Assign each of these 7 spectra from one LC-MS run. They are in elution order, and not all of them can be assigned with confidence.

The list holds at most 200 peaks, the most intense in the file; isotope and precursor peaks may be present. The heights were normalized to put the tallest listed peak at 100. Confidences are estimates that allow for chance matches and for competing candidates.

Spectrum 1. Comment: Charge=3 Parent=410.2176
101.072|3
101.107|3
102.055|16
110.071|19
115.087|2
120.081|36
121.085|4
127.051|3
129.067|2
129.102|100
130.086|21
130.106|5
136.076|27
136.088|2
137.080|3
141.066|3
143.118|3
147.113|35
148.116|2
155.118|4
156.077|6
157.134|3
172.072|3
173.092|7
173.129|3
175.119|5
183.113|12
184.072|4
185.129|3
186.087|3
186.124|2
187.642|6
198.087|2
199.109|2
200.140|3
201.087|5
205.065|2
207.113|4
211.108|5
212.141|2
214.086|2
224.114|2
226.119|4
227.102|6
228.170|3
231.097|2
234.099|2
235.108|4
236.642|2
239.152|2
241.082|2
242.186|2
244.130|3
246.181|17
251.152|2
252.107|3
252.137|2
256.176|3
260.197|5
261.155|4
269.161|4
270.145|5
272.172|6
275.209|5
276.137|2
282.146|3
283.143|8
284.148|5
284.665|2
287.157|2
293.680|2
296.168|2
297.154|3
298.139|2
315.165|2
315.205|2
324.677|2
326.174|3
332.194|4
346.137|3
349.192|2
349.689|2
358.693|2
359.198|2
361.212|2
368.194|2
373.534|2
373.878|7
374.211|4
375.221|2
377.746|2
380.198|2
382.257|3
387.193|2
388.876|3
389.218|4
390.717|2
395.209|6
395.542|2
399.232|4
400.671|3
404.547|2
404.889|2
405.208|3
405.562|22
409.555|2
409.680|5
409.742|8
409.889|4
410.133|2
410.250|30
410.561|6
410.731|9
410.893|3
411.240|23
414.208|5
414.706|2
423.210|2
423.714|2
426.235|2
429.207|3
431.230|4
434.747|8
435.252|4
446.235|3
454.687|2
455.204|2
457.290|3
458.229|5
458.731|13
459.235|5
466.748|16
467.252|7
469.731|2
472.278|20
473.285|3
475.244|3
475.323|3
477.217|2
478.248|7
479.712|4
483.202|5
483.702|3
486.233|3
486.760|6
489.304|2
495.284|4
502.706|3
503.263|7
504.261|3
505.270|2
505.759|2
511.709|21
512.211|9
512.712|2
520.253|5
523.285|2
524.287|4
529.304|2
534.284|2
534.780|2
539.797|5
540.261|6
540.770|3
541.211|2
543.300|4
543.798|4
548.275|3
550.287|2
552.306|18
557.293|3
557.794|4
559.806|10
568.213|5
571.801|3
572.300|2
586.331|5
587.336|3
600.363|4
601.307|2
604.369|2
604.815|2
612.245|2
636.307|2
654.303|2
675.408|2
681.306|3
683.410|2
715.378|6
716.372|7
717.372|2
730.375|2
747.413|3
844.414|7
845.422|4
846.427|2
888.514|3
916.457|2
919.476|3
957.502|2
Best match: NS[-18.0106]LANM[+15.9949]KPEVK
Certainty: high, 90%
PTMs: dehydration on S2 and oxidation on M6 | From protein: OmpA family protein (DWX27_06550, A0A3E4I2T6) | Location: 264-274
Peak assignments:
K immonium 101.107
E immonium 102.055
y1-H2O 129.102
y1-NH3 130.086
y1-H2O isotope 130.106
y1 147.113
y1 isotope 148.116
a2 156.077
b2 184.072
y2-H2O 228.170
y4++ 236.642
y2 246.181
a3 269.161
b3 297.154
int(PEV) 326.174
b4 368.194
y3 375.221
y7-CH4SO++ 399.232
precursor-NH3+++ 404.547
y7++ 431.230
y8-CH4SO++ 434.747
y8-CH4SO++ isotope 435.252
y8-NH3++ 458.229
y8++ 466.748
y8++ isotope 467.252
y4 472.278
y4 isotope 473.285
y9++ 523.285
y10++ 557.794
y5 600.363
b6-NH3 612.245
y6-CH4SO 683.410
y6-NH3 730.375
y6 747.413
y7-NH3 844.414
y7-NH3 isotope 845.422
y7-NH3 2nd isotope 846.427

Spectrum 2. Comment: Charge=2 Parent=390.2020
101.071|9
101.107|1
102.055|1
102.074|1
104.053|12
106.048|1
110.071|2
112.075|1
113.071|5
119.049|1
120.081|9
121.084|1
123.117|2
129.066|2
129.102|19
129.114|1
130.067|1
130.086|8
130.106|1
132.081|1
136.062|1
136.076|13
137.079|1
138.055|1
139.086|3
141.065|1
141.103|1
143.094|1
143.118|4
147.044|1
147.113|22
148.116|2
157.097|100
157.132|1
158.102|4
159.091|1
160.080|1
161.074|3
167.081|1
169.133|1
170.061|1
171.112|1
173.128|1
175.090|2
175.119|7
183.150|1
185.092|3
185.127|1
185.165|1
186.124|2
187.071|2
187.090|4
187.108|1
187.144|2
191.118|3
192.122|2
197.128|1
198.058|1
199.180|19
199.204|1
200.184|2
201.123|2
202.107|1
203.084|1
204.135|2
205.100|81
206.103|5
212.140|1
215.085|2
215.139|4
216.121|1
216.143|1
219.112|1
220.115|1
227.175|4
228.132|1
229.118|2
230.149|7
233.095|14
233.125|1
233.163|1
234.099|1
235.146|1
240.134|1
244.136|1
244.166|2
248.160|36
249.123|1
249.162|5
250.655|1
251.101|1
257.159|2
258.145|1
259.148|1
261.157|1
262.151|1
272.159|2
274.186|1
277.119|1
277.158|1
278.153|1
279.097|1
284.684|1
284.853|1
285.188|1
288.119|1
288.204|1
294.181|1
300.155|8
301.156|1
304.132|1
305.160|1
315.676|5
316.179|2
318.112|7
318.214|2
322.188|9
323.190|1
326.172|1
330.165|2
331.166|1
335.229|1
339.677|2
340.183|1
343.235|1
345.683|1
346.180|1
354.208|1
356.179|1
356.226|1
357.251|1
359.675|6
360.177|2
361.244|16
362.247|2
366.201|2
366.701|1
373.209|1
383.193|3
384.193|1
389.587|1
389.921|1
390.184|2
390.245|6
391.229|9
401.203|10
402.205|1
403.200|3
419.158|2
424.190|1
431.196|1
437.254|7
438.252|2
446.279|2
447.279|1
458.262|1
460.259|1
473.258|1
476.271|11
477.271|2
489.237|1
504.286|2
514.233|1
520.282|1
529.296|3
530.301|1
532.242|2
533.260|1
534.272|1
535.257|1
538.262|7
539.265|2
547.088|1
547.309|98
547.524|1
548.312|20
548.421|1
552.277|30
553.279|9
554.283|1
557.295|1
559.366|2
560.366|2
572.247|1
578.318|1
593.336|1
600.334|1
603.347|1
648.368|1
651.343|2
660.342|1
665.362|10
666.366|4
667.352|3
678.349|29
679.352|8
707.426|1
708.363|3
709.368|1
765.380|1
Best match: TMADITK
Certainty: very high, 99%
PTMs: none
Peak assignments:
K immonium 101.107
M immonium 104.053
y1-H2O 129.102
y1-NH3 130.086
y1 147.113
y1 isotope 148.116
int(MA-CO) 175.090
int(AD) 187.071
int(IT-CO) 187.144
int(IT-H2O) 197.128
int(DI-CO) 201.123
int(MA) 203.084
a2 205.100
a2 isotope 206.103
b2-H2O 215.085
int(IT) 215.139
int(IT) isotope 216.143
int(DI) 229.118
y2-H2O 230.149
b2 233.095
b2 isotope 234.099
y2 248.160
y2 isotope 249.162
int(ADI) 300.155
int(ADI) isotope 301.156
b3 304.132
int(MAD) 318.112
int(DIT) 330.165
int(DIT) isotope 331.166
y6++ 339.677
y6++ isotope 340.183
y3-H2O 343.235
y3 361.244
y3 isotope 362.247
int(ADIT) 401.203
int(ADIT) isotope 402.205
b4 419.158
int(MADI) 431.196
y4-H2O 458.262
y4 476.271
y4 isotope 477.271
b5-H2O 514.233
y5-H2O 529.296
y5-H2O isotope 530.301
b5 532.242
y5 547.309
y5 isotope 548.312
y6-H2O 660.342
y6 678.349
y6 isotope 679.352

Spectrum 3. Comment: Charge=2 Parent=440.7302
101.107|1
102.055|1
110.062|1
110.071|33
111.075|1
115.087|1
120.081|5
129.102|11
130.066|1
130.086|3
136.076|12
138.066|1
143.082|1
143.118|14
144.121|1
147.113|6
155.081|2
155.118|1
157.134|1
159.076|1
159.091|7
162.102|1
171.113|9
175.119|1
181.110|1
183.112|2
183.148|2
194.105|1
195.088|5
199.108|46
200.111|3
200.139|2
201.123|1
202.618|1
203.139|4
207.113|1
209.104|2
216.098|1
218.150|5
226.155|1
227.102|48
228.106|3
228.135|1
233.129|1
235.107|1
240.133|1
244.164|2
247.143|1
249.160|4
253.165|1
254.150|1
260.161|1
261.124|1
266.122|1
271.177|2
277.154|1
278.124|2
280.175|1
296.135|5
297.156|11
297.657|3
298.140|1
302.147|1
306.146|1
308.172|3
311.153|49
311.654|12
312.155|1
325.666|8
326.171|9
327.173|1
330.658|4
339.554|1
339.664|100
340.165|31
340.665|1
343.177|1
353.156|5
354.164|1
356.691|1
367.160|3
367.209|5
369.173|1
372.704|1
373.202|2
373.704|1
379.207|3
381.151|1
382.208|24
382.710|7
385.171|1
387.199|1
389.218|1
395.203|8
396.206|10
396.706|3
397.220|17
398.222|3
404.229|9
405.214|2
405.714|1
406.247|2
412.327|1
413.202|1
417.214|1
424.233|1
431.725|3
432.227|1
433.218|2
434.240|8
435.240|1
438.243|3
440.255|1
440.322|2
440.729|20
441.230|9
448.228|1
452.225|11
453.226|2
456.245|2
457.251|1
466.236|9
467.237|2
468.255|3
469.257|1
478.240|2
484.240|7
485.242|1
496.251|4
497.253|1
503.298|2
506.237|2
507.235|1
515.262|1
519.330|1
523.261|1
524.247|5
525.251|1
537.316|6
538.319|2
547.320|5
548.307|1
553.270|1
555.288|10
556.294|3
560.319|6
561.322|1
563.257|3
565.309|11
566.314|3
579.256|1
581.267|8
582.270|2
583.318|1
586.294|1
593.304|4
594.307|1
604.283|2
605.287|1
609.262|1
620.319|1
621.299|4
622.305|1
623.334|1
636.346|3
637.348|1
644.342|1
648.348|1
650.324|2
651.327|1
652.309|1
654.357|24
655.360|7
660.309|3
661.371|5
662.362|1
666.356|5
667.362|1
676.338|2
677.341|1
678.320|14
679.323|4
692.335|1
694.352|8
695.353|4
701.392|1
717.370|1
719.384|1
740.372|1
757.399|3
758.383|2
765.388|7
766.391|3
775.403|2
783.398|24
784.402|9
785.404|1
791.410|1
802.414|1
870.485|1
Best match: PEVSAHGIA
Certainty: very high, 99%
PTMs: none
Peak assignments:
E immonium 102.055
H immonium 110.071
H immonium isotope 111.075
int(GI-CO) 143.118
int(GI-CO) isotope 144.121
int(SA) 159.076
int(GI) 171.113
int(AH-CO) 181.110
int(HG) 195.088
a2 199.108
a2 isotope 200.111
y2 203.139
int(AH) 209.104
b2 227.102
b2 isotope 228.106
y3 260.161
int(AHG) 266.122
int(SAH-H2O) 278.124
int(SAH) 296.135
b6-H2O++ 302.147
int(HGI) 308.172
b6++ 311.153
b6++ isotope 311.654
b6++ 2nd isotope 312.155
b3 326.171
b3 isotope 327.173
b7-H2O++ 330.658
b7++ 339.664
b7++ isotope 340.165
b7++ 2nd isotope 340.665
int(SAHG) 353.156
y4-H2O 379.207
b8-H2O++ 387.199
int(VSAH) 395.203
b8++ 396.206
b8++ isotope 396.706
y4 397.220
y4 isotope 398.222
b4 413.202
precursor-H2O++ 431.725
precursor-H2O++ isotope 432.227
precursor++ 440.729
precursor++ isotope 441.230
a5 456.245
a5 isotope 457.251
y5 468.255
y5 isotope 469.257
b5 484.240
b5 isotope 485.242
y6 555.288
y6 isotope 556.294
a6 593.304
a6 isotope 594.307
b6 621.299
b6 isotope 622.305
y7-H2O 636.346
y7-H2O isotope 637.348
a7 650.324
a7 isotope 651.327
y7 654.357
y7 isotope 655.360
b7-H2O 660.309
b7 678.320
b7 isotope 679.323
y8-H2O 765.388
y8-H2O isotope 766.391
y8 783.398
y8 isotope 784.402
y8 2nd isotope 785.404
b8 791.410

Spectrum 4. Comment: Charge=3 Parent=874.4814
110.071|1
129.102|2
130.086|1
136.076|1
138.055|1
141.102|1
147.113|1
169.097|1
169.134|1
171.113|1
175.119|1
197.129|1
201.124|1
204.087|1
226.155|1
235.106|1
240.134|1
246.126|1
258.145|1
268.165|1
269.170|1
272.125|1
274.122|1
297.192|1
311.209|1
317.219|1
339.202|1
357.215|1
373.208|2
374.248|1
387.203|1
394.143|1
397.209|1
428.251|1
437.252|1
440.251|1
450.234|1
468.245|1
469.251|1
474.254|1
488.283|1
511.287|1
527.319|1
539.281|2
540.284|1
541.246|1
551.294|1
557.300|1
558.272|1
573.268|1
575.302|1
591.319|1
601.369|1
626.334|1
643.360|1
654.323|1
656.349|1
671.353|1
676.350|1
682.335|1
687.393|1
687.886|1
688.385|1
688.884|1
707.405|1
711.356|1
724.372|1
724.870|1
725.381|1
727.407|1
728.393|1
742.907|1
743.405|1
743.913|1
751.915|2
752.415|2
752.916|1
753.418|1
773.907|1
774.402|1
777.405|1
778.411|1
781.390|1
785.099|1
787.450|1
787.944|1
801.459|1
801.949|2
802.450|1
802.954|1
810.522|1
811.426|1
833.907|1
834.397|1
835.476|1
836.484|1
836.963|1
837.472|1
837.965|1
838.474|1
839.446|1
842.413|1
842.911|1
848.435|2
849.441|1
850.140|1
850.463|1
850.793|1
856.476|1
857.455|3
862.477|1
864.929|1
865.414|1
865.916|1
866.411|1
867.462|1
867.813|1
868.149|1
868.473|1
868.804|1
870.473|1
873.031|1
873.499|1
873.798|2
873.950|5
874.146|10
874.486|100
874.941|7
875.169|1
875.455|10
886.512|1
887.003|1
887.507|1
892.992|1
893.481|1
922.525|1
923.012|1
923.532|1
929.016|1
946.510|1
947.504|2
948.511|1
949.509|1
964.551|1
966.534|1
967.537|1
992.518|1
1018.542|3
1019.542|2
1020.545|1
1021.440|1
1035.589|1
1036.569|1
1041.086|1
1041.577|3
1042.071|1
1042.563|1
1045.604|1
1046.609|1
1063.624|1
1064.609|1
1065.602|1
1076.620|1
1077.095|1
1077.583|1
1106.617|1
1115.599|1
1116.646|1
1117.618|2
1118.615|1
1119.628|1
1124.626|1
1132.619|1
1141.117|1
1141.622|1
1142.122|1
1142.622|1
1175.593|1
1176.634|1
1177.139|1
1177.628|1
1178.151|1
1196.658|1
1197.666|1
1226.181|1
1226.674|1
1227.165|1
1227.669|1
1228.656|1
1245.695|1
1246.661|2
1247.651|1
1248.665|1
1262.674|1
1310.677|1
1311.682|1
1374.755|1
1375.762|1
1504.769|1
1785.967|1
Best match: APVAEAPKAPIAEKEVAVATTTTPEK with an M+2 precursor
Certainty: very high, 99%
PTMs: none | From protein: Transcription termination factor Rho (rho, A0AAQ0RRM6) | Location: 114-139
Peak assignments:
y1-H2O 129.102
y1-NH3 130.086
a2 141.102
y1 147.113
b2 169.097
int(PV-CO) 169.134
int(VA) 171.113
int(PV) 197.129
int(PK) 226.155
y2-H2O 258.145
b3 268.165
b3 isotope 269.170
int(AEA) 272.125
int(APK) 297.192
a4 311.209
b4 339.202
int(KEV) 357.215
y3 373.208
int(PVAE) 397.209
int(KEVA) 428.251
a5 440.251
b5-H2O 450.234
b5 468.245
b5 isotope 469.251
y4 474.254
a6 511.287
b6 539.281
b6 isotope 540.284
y5-H2O 557.300
y5-NH3 558.272
y5 575.302
y6 676.350
b14++ 687.393
y13++ 687.886
y13++ isotope 688.385
y13++ 2nd isotope 688.884
b15-H2O++ 742.907
b15-NH3++ 743.405
b15-NH3++ isotope 743.913
b15++ 751.915
b15++ isotope 752.415
b15++ 2nd isotope 752.916
b15++ 3rd isotope 753.418
y7 777.405
y7 isotope 778.411
b16++ 801.459
b9 835.476
b9 isotope 836.484
b17++ 836.963
b17++ isotope 837.472
y8 848.435
y8 isotope 849.441
precursor-H2O+++ 867.813
precursor-NH3+++ 868.149
b18++ 886.512
y17++ 892.992
y9 947.504
y9 isotope 948.511
y9 2nd isotope 949.509
y10 1018.542
y10 isotope 1019.542
y10 2nd isotope 1020.545
y20++ 1041.086
b11 1045.604
b11 isotope 1046.609
b23-NH3++ 1115.599
b12 1116.646
y11 1117.618
y11 isotope 1118.615
y11 2nd isotope 1119.628
y22-NH3++ 1132.619
y22++ 1141.117
y22++ isotope 1141.622
y22++ 2nd isotope 1142.122
y22++ 3rd isotope 1142.622
y23++ 1176.634
y23++ isotope 1177.139
y24++ 1226.181
y24++ isotope 1226.674
b13-NH3 1228.656
b13 1245.695
y12 1246.661
y13 1374.755
y13 isotope 1375.762

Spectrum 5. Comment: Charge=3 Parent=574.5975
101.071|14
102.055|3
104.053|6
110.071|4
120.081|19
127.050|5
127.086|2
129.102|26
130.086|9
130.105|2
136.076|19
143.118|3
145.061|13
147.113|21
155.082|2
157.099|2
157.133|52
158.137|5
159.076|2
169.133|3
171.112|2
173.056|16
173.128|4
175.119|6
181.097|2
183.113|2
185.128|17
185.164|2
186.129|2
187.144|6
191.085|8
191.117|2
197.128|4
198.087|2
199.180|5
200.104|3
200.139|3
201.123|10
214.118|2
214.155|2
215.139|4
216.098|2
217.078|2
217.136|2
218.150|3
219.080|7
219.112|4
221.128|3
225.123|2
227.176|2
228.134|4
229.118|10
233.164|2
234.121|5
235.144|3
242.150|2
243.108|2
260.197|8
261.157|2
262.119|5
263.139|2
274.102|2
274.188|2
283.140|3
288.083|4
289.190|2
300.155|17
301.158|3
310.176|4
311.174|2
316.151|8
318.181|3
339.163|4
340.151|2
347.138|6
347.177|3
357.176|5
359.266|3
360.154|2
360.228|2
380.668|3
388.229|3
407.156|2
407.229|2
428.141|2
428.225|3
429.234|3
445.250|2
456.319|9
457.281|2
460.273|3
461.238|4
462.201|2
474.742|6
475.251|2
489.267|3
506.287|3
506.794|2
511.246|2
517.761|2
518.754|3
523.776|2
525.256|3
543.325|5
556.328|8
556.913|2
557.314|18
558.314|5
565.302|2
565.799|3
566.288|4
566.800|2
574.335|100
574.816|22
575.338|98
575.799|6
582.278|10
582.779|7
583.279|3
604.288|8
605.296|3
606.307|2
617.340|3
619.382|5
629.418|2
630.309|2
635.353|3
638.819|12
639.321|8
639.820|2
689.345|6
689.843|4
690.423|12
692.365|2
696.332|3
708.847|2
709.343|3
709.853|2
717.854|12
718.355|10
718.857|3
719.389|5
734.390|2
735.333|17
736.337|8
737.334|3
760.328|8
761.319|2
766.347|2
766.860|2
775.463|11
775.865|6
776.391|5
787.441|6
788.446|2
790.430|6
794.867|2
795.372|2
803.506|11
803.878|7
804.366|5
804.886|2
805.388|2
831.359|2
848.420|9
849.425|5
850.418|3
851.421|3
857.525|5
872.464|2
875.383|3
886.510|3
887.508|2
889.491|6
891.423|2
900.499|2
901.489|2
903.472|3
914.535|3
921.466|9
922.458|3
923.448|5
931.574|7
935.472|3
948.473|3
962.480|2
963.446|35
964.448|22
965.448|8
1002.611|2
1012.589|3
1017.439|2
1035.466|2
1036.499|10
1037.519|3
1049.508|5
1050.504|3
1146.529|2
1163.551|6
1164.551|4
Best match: N[+0.9840]GDGTINSADRYFYK
Certainty: very high, 98%
PTMs: deamidation on N1
Peak assignments:
F immonium 120.081
y1-H2O 129.102
y1-NH3 130.086
y1-H2O isotope 130.105
Y immonium 136.076
a2 145.061
y1 147.113
b2 173.056
int(DGT) 274.102
b3 288.083
y2 310.176
b5-H2O 428.141
y8++ 525.256
y9++ 582.278
y9++ isotope 582.779
y9++ 2nd isotope 583.279
y10-NH3++ 630.309
y10++ 638.819
y10++ isotope 639.321
y10++ 2nd isotope 639.820
y11++ 689.345
y11++ isotope 689.843
y12-H2O++ 708.847
y12-NH3++ 709.343
y12++ 717.854
y12++ isotope 718.355
y12++ 2nd isotope 718.857
y13-NH3++ 766.860
y14-H2O++ 794.867
y14-H2O++ isotope 795.372
y14++ 803.878
y7 962.480
y8 1049.508
y8 isotope 1050.504
y9-NH3 1146.529
y9 1163.551
y9 isotope 1164.551

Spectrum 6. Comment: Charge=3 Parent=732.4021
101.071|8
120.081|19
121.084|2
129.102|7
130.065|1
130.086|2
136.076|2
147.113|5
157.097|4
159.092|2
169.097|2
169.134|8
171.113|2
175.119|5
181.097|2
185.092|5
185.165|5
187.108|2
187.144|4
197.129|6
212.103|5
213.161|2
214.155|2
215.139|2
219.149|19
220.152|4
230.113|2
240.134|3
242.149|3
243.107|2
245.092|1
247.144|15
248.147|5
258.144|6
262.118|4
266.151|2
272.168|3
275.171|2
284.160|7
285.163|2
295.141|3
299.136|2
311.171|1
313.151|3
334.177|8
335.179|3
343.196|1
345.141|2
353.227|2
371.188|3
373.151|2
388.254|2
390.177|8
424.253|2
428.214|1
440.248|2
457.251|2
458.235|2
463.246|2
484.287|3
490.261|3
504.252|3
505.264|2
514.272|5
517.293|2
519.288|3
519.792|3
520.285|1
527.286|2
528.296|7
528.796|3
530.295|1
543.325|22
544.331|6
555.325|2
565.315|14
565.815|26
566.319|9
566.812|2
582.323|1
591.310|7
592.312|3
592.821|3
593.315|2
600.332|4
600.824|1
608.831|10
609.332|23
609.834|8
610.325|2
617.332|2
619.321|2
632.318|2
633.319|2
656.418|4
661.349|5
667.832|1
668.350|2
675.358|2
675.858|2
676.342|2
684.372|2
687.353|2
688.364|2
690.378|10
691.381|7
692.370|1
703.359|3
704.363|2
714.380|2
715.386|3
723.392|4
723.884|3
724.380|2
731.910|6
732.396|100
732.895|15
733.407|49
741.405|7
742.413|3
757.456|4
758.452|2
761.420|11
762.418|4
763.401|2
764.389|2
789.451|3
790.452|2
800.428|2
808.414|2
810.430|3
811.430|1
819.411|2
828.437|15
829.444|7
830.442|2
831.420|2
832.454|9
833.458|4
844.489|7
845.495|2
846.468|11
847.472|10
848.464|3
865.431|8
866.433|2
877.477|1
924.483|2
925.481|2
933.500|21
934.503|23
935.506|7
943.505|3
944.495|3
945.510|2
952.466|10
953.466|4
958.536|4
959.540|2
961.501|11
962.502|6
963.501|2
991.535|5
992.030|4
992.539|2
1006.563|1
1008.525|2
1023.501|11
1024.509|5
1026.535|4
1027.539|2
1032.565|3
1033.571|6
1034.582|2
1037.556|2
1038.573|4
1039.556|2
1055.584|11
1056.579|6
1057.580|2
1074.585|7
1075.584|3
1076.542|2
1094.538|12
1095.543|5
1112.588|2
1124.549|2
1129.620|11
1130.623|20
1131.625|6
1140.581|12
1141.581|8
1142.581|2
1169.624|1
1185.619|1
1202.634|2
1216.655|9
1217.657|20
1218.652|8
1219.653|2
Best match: RVLN[+0.9840]AWSPTNPNSTIPALSR
Certainty: high, 90%
PTMs: deamidation on N4
Peak assignments:
b2-NH3++ 120.081
W immonium 159.092
y1 175.119
y5++ 272.168
int(PTN-H2O) 295.141
int(PNS) 299.136
int(PTN) 313.151
int(N[+0.9840]AW) 373.151
b8++ 463.246
b4 484.287
b9-NH3++ 505.264
y10-H2O++ 519.288
y10-H2O++ isotope 519.792
y10++ 528.296
y10++ isotope 528.796
y5 543.325
y5 isotope 544.331
b5 555.325
b11++ 619.321
b12-NH3++ 667.832
y13-H2O++ 675.358
y13-NH3++ 675.858
b12++ 676.342
y13++ 684.372
b6-H2O 723.392
precursor+++ 732.396
b6 741.405
b6 isotope 742.413
y7 757.456
b7-H2O 810.430
b7-H2O isotope 811.430
b7 828.437
b7 isotope 829.444
b7 2nd isotope 830.442
y8 844.489
y8 isotope 845.495
y9 958.536
y9 isotope 959.540
y18-H2O++ 961.501
b9-H2O 1008.525
b9 1026.535
b9 isotope 1027.539
y10 1055.584
y10 isotope 1056.579
y10 2nd isotope 1057.580
a10 1112.588
b10 1140.581
b10 isotope 1141.581
b10 2nd isotope 1142.581
y11 1169.624

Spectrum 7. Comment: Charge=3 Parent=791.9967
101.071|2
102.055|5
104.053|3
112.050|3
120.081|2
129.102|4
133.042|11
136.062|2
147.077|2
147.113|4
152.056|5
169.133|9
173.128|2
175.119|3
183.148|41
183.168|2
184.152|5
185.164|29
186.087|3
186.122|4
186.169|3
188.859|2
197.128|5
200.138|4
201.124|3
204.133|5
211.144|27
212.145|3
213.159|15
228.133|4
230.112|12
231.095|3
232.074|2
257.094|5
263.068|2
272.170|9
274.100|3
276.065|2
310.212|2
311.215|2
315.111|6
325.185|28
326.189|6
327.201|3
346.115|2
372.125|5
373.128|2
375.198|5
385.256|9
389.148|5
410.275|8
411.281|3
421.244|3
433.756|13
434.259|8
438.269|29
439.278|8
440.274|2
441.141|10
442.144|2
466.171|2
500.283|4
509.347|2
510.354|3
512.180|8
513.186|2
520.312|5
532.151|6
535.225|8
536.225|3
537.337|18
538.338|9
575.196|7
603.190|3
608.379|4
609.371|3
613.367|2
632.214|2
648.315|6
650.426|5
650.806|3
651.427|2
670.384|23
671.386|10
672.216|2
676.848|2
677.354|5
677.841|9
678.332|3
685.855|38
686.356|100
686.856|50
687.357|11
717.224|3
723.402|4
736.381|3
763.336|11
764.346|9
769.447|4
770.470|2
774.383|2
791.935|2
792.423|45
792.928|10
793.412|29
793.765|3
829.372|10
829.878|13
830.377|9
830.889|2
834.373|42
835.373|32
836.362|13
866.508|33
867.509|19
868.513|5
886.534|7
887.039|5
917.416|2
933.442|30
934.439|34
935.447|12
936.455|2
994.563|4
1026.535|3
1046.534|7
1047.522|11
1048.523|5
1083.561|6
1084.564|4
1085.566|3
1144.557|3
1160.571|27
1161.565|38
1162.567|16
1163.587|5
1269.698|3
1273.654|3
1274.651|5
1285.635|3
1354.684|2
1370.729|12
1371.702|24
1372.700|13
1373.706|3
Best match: C[+39.9949]LDC[+57.0215]ANPGC[+57.0215]MEGC[+57.0215]PVGIDIPR
Certainty: low, 40%
Peak assignments:
E immonium 102.055
M immonium 104.053
C(cam) immonium 133.042
y1 175.119
b2 257.094
y2 272.170
b3 372.125
b3 isotope 373.128
y3 385.256
y8++ 433.756
y8++ isotope 434.259
y4 500.283
b4 532.151
a5 575.196
b5 603.190
y5 613.367
y6 670.384
y6 isotope 671.386
b6 717.224
y7 769.447
y15++ 829.372
y15++ isotope 829.878
y15++ 2nd isotope 830.377
y8 866.508
y8 isotope 867.509
y8 2nd isotope 868.513
y9 1026.535
y10 1083.561
y10 isotope 1084.564
y10 2nd isotope 1085.566

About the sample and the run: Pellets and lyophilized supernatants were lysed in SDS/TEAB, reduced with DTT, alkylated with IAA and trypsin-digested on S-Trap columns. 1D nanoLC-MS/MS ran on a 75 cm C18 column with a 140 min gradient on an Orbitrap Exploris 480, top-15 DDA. Protease used: trypsin. Recorded with HCD fragmentation (instrument: Orbitrap Exploris 480).